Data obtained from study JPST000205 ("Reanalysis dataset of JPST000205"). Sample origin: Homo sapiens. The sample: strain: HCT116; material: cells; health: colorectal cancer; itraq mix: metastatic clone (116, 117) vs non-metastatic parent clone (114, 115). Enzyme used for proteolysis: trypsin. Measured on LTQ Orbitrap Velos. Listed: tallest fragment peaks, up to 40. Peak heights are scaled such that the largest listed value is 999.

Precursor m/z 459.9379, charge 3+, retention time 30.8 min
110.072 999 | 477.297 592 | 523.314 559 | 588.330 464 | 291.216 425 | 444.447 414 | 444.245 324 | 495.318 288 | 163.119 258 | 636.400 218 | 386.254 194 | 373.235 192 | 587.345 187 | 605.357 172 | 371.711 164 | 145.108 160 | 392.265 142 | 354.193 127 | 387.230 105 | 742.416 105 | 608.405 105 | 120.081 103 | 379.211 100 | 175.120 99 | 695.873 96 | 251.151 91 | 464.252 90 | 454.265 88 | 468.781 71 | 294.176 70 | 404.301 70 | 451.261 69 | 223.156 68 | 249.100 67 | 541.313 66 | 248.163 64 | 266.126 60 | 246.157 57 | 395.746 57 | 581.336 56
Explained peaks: 291.216 -> y1; 477.297 -> y2; 605.357 -> y3; 742.416 -> y4; 371.711 -> y4 2+; 386.254 -> b2; 523.314 -> b3; 636.400 -> b4; 387.230 -> b5 2+; 451.261 -> b6 2+; 587.345 -> y3-H2O; 588.330 -> y3-NH3; 495.318 -> a3; 608.405 -> a4; 454.265 -> prec-NH3 3+; 223.156 -> int. HL-CO; 251.151 -> int. HL; 266.126 -> int. QH; 379.211 -> int. QHL; 110.072 -> H immonium; 145.108 -> tag ion
First choice: [+144.1021]-LQHLHQWK[+144.1021] - near certain, 99%
Formula: C59[13C]6H100N18[15N]2O13 | Calculated monoisotopic mass: 1376.7921 Da | Precursor mass error: -0.1 ppm | Protein match: Tryptophan--tRNA ligase, mitochondrial (WARS2, Q9UGM6) | Order not fixed by the main ion series: L1-Q2